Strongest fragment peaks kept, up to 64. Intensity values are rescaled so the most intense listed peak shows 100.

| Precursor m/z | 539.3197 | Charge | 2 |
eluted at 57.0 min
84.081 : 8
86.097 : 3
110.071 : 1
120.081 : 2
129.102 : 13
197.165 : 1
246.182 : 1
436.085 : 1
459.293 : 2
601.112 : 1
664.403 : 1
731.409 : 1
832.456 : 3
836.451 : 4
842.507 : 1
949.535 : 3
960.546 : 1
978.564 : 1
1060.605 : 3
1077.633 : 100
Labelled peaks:
84.081,imm K-NH3
86.097,imm L/I
120.081,imm F
246.182,y2
664.403,y6
731.409,b7
832.456,b8
836.451,y8
949.535,y9
960.546,b9
1077.633,precursor
First choice: KIGDFGLTKV
Posterior probability: 85%
Alternatives: something else (confidence 15%)
Mods: none
Calculated monoisotopic mass: 1076.6230 Da
Error: +1.7 ppm
Share of listed intensity explained: 84%
Cleavages seen: 6 of 9
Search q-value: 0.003
Source protein: Tyrosine-protein kinase JAK2 (JAK2, O60674)
Residues whose order the peaks leave open: G3-D4, F5-L7

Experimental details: Origin (species): Homo sapiens. Recorded for this sample: run type: fraction series; strain: SK-N-MC expressing HLA-A*02:01; material: cells; health: Ewing sarcoma; treatment: untreated; extract: HLA class I peptides (bb7.2 immunoprecipitation); fraction: 2. Peptides analyzed as is, no protease digest. Tandem mass spectra were obtained on Orbitrap Fusion.